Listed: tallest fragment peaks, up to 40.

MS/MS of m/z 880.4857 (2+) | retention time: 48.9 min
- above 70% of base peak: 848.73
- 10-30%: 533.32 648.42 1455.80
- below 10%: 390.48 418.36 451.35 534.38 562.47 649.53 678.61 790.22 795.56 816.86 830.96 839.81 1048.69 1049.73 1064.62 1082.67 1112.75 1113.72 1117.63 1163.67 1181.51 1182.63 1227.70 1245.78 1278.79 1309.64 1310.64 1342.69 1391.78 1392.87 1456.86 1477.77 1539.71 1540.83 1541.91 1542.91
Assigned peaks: 390.48 is a1; 418.36 is b1; 451.35 is y1; 533.32 is b2; 534.38 is b2+i; 562.47 is y2-NH3; 648.42 is b3; 649.53 is b3+i; 678.61 is y3; 795.56 is b4; 1064.62 is b7-H2O; 1082.67 is b7; 1112.75 is y7; 1113.72 is y7+i; 1163.67 is b8-H2O; 1181.51 is b8; 1182.63 is b8+i; 1227.70 is y8; 1309.64 is b9; 1310.64 is b9+i; 1342.69 is y9
Interpretation: [+304.2054]-LDDM[+15.9949]SSIVQK[+304.2054]
Reliability: high
Elemental formula: C61[13C]14H130N18[15N]2O25S | Precursor mass error: -4.5 ppm | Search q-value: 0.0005 | Precursor neutral mass: 1758.957 Da

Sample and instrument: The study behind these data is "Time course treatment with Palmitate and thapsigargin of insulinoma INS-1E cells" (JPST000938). Species of origin: Rattus rattus. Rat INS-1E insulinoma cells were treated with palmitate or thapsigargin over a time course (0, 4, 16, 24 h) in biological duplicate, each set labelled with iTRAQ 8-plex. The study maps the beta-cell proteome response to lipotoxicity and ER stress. Conditions of this sample: material: INS-1E insulinoma cells; strain: INS-1E. The protease used was trypsin. Setup: LTQ Orbitrap Velos, CID. Expect fragment mass errors of up to 0.5 m/z.